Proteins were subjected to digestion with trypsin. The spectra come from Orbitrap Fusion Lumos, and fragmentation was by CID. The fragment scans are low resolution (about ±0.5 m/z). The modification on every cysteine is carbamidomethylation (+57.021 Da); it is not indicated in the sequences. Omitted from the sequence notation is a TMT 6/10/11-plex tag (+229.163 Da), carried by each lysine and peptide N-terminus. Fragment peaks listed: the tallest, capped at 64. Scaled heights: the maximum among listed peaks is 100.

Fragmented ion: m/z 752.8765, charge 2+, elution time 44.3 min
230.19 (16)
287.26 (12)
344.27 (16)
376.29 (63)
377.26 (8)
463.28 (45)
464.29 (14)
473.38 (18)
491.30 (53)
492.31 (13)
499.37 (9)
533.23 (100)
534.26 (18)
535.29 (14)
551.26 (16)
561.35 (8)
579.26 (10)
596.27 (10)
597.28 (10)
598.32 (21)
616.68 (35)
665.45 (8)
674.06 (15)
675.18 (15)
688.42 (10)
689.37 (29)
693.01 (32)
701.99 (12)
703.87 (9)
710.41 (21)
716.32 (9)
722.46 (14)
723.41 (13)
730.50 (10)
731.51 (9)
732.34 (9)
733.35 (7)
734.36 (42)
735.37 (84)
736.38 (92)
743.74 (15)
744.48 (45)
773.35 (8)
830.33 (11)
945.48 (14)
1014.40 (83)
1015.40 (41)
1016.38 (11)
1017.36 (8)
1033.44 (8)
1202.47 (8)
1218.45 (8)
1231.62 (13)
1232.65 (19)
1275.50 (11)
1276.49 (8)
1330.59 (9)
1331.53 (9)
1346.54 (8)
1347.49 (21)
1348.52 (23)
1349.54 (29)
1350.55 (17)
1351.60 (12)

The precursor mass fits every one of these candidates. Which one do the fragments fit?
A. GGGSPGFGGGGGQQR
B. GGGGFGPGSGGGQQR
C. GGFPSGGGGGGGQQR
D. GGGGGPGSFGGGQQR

C
Count the b and y ions that match: 7 for A, 7 for B, 13 for C and 6 for D.

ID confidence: secure, 99%
Peaks accounted for: 287.26 = b1, 344.27 = b2, 463.28 = a3, 473.38 = b3-H2O, 491.30 = b3, 492.31 = b3 M+1, 716.32 = y8, 743.74 = prec-H2O++, 773.35 = y9, 830.33 = y10, 1014.40 = y12, 1015.40 = y12 M+1, 1202.47 = b13, 1218.45 = y14, 1330.59 = b14